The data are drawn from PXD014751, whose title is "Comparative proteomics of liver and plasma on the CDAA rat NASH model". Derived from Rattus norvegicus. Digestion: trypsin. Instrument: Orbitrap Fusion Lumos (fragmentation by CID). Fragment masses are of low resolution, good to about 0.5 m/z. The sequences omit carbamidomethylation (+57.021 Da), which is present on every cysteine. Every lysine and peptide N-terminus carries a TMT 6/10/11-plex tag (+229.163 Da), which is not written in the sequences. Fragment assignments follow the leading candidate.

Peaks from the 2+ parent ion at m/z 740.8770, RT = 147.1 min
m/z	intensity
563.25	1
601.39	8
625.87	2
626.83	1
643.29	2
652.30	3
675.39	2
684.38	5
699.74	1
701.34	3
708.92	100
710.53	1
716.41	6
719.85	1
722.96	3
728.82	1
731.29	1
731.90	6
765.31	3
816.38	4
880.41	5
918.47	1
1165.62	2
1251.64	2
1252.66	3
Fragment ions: 601.39 [y5] | 716.41 [y6 +D] | 563.25 [b3 +M(+15.99)GE] | 765.31 [b5 +SD] | 880.41 [b6 +D] | 675.39 [b10++] | 731.90 [p-H2O++]
Candidate sequences: {"M(+15.99)GESDDSILRL": "leaning, 80%", "other": "doubtful, 20%"}
Measured neutral mass: 1479.739 Da